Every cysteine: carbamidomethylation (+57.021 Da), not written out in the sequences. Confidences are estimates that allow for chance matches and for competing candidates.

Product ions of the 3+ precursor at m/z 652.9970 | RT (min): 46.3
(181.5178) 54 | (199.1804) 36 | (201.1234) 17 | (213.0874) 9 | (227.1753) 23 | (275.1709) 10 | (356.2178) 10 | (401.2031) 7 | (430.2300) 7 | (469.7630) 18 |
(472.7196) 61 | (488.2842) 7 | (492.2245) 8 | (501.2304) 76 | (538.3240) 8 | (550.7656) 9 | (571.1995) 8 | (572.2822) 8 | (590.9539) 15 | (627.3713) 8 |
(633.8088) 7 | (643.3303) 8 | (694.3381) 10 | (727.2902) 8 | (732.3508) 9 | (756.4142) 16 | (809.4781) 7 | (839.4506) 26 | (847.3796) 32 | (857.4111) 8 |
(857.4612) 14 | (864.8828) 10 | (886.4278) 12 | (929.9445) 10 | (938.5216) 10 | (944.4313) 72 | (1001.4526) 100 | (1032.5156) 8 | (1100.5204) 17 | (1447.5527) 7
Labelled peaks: {"a2": 199.1804, "int. SL": 201.1234, "int. PD": 213.0874, "b2": 227.1753, "y2": 275.1709, "b3": 356.2178, "int. ESLA": 401.2031, "y8^2": 472.7196, "y4": 488.2842, "y9-H2O^2": 492.2245, "y9^2": 501.2304, "b5-H2O": 538.3240, "y10^2": 550.7656, "int. PDDEN": 571.1995, "b6": 627.3713, "y6": 732.3508, "b7": 756.4142, "b8-H2O": 839.4506, "y7": 847.3796, "b8": 857.4612, "b9-H2O": 938.5216, "y8": 944.4313, "y9": 1001.4526, "y10": 1100.5204}
Best hit: LIESLAETVGPDDENVQK
Estimated confidence: 0.99
Other candidates: n/a
Modified residues: none
Intensity explained: 75%
Backbone bonds with an ion: 11 of 17
Protein: Uncharacterized protein (CHLRE_03g156700v5, A0A2K3DW27)
Taxon: Chlamydomonas reinhardtii

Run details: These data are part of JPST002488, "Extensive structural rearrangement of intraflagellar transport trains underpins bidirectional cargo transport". The sample comes from Chlamydomonas reinhardtii. Sample conditions: strain: CC-4422 (dhc1b-3, mt+); genotype: dhc1b-3 temperature-sensitive dynein-2 heavy chain mutant; material: cilia; treatment: 34 °C for 10 hours, in situ DSSO cross-linking; medium: Tris-acetate-phosphate (TAP); extract: DSSO cross-linked peptides, size exclusion chromatography fraction; fraction: SEC C4. The protease used was trypsin. What were the spectra measured on? Orbitrap Eclipse.